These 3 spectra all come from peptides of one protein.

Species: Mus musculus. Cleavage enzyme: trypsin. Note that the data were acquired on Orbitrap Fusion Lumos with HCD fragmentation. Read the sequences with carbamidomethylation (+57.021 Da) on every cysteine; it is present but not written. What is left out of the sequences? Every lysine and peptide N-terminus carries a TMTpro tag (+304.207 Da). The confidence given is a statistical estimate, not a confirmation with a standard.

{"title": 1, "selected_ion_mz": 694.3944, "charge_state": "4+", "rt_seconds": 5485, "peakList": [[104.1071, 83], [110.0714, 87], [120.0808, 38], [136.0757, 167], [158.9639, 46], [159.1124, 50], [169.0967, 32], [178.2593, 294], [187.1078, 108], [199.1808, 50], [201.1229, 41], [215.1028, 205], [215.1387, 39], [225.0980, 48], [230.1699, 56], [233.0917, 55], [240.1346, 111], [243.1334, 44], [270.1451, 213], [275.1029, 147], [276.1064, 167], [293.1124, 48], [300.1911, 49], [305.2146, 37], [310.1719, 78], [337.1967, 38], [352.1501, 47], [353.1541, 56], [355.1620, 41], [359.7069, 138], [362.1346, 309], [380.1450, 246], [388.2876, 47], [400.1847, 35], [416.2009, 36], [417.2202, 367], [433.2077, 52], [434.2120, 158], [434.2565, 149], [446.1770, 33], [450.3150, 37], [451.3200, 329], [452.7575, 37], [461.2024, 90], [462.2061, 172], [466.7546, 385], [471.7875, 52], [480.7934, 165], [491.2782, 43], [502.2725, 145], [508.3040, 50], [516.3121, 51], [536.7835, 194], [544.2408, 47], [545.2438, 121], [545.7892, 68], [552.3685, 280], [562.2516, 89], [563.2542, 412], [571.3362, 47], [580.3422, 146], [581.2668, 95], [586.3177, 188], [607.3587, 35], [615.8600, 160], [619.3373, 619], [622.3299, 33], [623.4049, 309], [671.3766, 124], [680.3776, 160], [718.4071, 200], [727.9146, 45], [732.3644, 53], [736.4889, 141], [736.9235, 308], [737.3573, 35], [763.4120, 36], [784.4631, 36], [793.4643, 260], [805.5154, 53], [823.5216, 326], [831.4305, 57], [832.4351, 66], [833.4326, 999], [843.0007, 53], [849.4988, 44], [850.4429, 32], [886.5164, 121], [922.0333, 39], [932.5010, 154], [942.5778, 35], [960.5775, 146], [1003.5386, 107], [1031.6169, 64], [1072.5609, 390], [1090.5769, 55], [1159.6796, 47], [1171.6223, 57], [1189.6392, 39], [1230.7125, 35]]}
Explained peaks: 110.0714 H immonium; 159.1124 int SV-CO; 169.0967 int SV-H2O; 187.1078 int SV; 201.1229 int SL; 215.1028 int VD; 215.1387 int LE-CO; 225.0980 int HS; 243.1334 int LE; 300.1911 int SVL; 305.2146 whole tag; 400.1847 int GQVD; 434.2565 b1; 451.3200 y1; 471.7875 y6-H2O^2; 480.7934 y6^2; 491.2782 b2; 516.3121 y7^2; 552.3685 y2; 571.3362 y9-H2O^2; 580.3422 y9^2; 615.8600 y10^2; 619.3373 b3; 623.4049 y3; 671.3766 y11-H2O^2; 680.3776 y11^2; 718.4071 b4; 727.9146 y12-H2O^2; 736.4889 y4; 736.9235 y12^2; 784.4631 y13-H2O^2; 793.4643 y13^2; 805.5154 y5-H2O; 823.5216 y5; 833.4326 b5; 843.0007 y14^2; 886.5164 y15^2; 922.0333 y16^2; 932.5010 b6; 942.5778 y6-H2O; 960.5775 y6; 1003.5386 b7; 1031.6169 y7; 1072.5609 b8-H2O; 1090.5769 b8; 1159.6796 y9; 1171.6223 b9-H2O; 1189.6392 b9; 1230.7125 y10
Best hit: EGQVDVASVLLEAGAAHSLATK
Conf.: 99%
Could also be: none in contention

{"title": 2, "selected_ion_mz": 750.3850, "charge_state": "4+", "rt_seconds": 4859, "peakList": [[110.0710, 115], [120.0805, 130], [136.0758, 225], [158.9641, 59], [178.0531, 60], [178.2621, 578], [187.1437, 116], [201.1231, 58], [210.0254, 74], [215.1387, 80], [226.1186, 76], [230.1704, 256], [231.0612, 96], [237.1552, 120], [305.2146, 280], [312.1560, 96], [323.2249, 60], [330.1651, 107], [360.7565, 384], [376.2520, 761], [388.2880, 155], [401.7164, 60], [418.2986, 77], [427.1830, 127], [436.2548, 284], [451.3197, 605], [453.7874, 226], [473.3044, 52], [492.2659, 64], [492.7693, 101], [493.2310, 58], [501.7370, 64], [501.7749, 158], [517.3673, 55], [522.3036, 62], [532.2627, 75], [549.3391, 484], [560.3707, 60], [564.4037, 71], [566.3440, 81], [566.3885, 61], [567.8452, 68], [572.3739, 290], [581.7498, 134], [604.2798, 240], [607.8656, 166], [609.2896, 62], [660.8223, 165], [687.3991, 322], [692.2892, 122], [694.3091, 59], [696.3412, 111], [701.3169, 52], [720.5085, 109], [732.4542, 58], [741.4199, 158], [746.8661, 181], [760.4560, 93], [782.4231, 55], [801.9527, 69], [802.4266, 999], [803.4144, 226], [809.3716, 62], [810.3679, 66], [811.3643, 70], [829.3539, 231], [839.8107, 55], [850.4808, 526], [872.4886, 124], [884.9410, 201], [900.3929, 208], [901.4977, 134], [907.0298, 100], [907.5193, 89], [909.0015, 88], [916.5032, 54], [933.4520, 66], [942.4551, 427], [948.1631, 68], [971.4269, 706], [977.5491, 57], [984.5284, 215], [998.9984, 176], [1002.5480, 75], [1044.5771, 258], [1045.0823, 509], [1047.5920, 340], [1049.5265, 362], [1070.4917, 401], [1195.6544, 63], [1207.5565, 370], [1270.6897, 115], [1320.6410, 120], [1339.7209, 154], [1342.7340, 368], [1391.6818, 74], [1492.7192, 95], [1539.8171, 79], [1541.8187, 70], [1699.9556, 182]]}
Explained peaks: 110.0710 H immonium; 136.0758 Y immonium; 187.1437 int TL-CO; 201.1231 int VT; 215.1387 int TL; 231.0612 int DD; 305.2146 whole tag; 312.1560 int PVD; 330.1651 int TLD; 376.2520 b1; 427.1830 int PVDD; 473.3044 b2; 493.2310 int TLDY; 532.2627 y4; 572.3739 b3; 604.2798 y10^2; 660.8223 y11^2; 687.3991 b4; 692.2892 y5; 696.3412 y12^2; 746.8661 y13^2; 802.4266 b5; 803.4144 y14^2; 829.3539 y6; 884.9410 y15^2; 900.3929 y7; 901.4977 b6; 933.4520 y16-H2O^2; 942.4551 y16^2; 971.4269 y8; 984.5284 b7-H2O; 998.9984 y17^2; 1002.5480 b7; 1049.5265 y18^2; 1070.4917 y9; 1207.5565 y10; 1320.6410 y11; 1391.6818 y12; 1492.7192 y13
Best hit: APVDDVTLDYLTALHVAAHCGHYR
Conf.: 99%
Could also be: none in contention

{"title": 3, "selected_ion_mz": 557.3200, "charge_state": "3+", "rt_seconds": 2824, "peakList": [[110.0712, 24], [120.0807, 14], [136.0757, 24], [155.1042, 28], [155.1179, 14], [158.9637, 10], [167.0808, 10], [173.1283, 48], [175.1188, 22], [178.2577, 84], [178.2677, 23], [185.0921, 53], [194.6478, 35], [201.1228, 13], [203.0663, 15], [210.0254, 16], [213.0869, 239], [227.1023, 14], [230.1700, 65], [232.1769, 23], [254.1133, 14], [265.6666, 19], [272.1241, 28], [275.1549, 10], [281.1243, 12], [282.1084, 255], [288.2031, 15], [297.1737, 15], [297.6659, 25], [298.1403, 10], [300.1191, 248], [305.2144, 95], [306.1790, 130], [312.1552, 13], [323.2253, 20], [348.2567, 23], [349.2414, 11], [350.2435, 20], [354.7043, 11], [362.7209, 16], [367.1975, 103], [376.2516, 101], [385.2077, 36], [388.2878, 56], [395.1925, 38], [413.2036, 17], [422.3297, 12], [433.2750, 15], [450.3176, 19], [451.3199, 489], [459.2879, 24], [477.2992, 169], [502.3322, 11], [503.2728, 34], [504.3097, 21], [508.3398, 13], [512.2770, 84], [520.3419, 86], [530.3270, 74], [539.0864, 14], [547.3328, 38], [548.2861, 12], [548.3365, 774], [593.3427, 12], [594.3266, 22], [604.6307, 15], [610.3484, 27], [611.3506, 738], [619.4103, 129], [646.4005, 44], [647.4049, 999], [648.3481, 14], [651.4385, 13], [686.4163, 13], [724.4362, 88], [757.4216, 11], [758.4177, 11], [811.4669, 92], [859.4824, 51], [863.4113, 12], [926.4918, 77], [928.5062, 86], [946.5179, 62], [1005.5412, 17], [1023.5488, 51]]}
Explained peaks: 173.1283 int SL-CO; 185.0921 int PD-CO; 201.1228 int SL; 203.0663 int DS; 213.0869 int PD; 282.1084 int PDS-H2O; 297.6659 y2-NH3^2; 300.1191 int PDS; 305.2144 whole tag; 306.1790 y2^2; 312.1552 int VPD; 348.2567 a1; 362.7209 y3^2; 376.2516 b1; 413.2036 int PDSL; 451.3199 y1; 459.2879 b2-H2O; 477.2992 b2; 503.2728 y6-H2O^2; 512.2770 y6^2; 520.3419 a3; 530.3270 b3-H2O; 548.3365 b3; 593.3427 y2-H2O; 594.3266 y2-NH3; 611.3506 y2; 619.4103 a4; 647.4049 b4; 724.4362 y3; 811.4669 y4; 859.4824 b6; 926.4918 y5; 928.5062 b7-H2O; 946.5179 b7; 1005.5412 y6-H2O; 1023.5488 y6
Best hit: ATAVPDSLCK
Conf.: 99%
Could also be: none in contention

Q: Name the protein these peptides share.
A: Ankyrin-2 (Ank2, Q8C8R3).